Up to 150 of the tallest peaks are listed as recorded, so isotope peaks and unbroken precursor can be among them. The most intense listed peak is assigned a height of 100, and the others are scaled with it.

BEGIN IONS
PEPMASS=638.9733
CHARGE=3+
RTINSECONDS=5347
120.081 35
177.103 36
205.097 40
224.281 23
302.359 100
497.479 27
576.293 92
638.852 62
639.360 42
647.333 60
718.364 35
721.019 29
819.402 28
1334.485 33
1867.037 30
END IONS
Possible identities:
1. GFVGGTDIAYDTAAGLC[Carbamidomethyl]AR 90%
Precursor mass error: +2.0 ppm; Intensity explained: 49%; Backbone bonds with an ion: 5 of 18; Source protein: Non-selective voltage-gated ion channel 2 (POR2, P40478); Location: 145-163; Taxon: Saccharomyces cerevisiae; Observed mass: 1913.898 Da; Order taken from the database: G1-F2, V3-D11, G15-R19
Peak identities: 576.293 y5, 647.333 y6, 205.097 b2, 177.103 a2, 120.081 imm. F, 718.364 y7, 819.402 y8

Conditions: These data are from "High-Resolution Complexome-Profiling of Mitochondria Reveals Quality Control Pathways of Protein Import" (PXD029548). The sample was obtained from Saccharomyces cerevisiae. Mitochondria (1 mg) isolated by differential centrifugation, solubilised in 1% digitonin, separated by blue native gradient PAGE, cryo-sliced (300 µm); slices digested and analysed by LC-MS/MS on an Orbitrap Exploris 480. Experimental condition: material: isolated mitochondria; extract: digitonin-solubilised protein complexes, blue native gel slice; fraction: gel slice 113. Proteins were cut into peptides with trypsin. Measurements were performed with Orbitrap Exploris 480 as the instrument.